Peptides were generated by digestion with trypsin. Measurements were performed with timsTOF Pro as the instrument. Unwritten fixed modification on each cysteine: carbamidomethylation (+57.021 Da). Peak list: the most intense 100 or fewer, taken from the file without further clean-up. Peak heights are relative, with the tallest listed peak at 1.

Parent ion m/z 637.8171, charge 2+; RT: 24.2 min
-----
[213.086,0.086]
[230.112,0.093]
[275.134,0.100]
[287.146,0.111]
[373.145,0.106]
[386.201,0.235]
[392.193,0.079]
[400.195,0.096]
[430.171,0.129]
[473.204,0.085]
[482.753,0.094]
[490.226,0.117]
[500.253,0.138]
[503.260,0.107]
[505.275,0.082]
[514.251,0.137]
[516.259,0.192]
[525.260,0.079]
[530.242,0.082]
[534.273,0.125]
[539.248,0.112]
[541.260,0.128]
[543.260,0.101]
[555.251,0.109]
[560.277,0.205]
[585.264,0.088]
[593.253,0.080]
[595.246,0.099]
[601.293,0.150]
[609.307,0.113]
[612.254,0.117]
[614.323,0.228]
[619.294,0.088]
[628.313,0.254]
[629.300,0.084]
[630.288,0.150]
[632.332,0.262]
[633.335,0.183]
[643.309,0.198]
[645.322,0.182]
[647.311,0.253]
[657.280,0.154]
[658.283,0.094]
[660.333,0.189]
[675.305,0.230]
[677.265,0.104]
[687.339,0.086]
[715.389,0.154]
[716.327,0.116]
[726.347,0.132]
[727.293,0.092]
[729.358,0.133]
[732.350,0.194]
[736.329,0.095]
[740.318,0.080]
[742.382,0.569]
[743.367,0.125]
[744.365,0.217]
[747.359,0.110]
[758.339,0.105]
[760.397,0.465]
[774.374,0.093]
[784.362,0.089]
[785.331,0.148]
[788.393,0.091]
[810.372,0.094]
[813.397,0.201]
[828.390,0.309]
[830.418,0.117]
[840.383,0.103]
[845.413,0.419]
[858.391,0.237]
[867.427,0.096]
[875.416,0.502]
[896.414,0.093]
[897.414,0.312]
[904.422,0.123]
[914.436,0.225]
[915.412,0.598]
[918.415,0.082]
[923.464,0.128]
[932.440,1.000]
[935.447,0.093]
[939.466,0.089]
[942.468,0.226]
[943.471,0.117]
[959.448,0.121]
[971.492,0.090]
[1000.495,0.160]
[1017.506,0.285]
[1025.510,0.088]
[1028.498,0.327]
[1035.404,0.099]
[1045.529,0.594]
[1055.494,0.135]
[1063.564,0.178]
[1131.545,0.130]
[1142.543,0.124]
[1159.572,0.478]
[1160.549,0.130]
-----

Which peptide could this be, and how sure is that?
SLGQFNLDGINP
Probability correct: 99%

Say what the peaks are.
- y2-17, 213.086
- y2, 230.112
- b4, 386.201
- internal FNLD, 490.226
- internal QFNL, 503.260
- p-17(2+), 629.300
- b6-17, 630.288
- b6, 647.311
- y7, 742.382
- b7-17, 743.367
- b7, 760.397
- b8-17, 858.391
- b8, 875.416
- b9-18, 914.436
- b9-17, 915.412
- b9, 932.440
- y9, 1017.506
- b10-17, 1028.498
- b10, 1045.529
- b11-17, 1142.543
- b11, 1159.572

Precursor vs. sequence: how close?
Referenced to the computed m/z of 637.8224, the error is -8.3 ppm.

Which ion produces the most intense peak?
Peak at m/z 932.440, assigned b9: the first 9 residues (SLGQFNLDG), charge 1+.

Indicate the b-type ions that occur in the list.
b4, b6, b7, b8, b9, b10 and b11.

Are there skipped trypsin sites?
No site was missed.